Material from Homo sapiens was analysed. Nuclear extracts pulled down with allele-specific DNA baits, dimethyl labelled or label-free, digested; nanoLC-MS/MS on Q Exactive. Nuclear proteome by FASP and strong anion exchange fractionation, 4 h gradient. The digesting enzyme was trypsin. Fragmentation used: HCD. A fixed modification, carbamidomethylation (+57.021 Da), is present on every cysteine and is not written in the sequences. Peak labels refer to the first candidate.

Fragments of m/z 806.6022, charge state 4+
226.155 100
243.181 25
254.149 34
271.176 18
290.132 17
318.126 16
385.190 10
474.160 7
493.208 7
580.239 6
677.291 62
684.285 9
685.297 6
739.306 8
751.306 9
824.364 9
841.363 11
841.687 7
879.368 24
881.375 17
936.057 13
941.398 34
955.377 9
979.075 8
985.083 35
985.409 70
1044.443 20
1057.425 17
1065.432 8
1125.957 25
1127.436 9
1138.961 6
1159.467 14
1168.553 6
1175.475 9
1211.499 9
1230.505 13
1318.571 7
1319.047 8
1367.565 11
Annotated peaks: 493.21 = y4+, 580.24 = y5+, 677.29 = y6+, 824.36 = y7+, 881.38 = y8+, 1044.44 = y9+, 1159.47 = y10+, 1230.51 = y11+, 1367.57 = y12+, 684.29 = y12++, 1057.43 = y18++, 1125.96 = y19++, 1175.48 = y20++, 841.36 = y22+++, 1318.57 = y23++, 879.37 = y23+++, 941.40 = y24+++, 985.08 = y25+++, 271.18 = b2+, 254.15 = b2-NH3+, 385.19 = b3-NH3+, 243.18 = a2+, 290.13 = int(MW-CO), 318.13 = int(MW)
Top hit: [Carbamyl]-KVMWNTAVHSEFMHDHADYGFPSCEGK
Estimated probability: 0.99
Mods: carbamylation on the N-terminus | Formula: C141H199N39O43S3 | Precursor error: +1.6 ppm | Explained intensity: 61% | Protein: Glutathione reductase, mitochondrial (GSR, P00390) | Precursor neutral mass: 3222.380 Da